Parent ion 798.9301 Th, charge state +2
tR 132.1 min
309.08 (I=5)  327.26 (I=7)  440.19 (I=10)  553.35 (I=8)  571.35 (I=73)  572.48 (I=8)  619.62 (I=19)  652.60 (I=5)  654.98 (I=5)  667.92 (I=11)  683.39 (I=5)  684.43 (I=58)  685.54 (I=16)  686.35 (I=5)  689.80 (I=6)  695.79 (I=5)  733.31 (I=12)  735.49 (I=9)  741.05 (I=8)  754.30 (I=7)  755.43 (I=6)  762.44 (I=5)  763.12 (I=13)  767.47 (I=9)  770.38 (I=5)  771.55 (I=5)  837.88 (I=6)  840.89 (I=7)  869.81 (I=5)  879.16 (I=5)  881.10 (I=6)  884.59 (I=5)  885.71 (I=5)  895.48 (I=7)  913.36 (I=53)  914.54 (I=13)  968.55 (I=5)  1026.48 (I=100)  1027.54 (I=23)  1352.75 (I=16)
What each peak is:
- y5+, 571.35
- y6+ +L, 684.43
- b8+, 913.36
- b9+ +L, 1026.48
- b12+ +PTQ, 1352.75
- y5-H2O+, 553.35
- b8-H2O+, 895.48
- y5+ isotope, 572.48
- y6+ isotope, 685.54
- b8+ isotope, 914.54
Rank 1: DIPPEDFVLPTQII
Estimated probability: 60%

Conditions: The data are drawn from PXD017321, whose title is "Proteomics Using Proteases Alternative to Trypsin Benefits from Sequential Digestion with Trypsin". The sample derives from Schizosaccharomyces pombe OY26. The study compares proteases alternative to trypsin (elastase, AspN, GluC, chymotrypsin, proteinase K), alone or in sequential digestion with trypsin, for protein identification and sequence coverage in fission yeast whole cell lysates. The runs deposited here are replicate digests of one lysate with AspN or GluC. Conditions of this sample: strain: oy26; material: whole cell lysate; extract: in-gel digest with AspN. Enzyme: Asp-N. The measurements used LTQ Orbitrap Elite as the mass spectrometer and CID for fragmentation. Fragment tolerance: 0.5 m/z.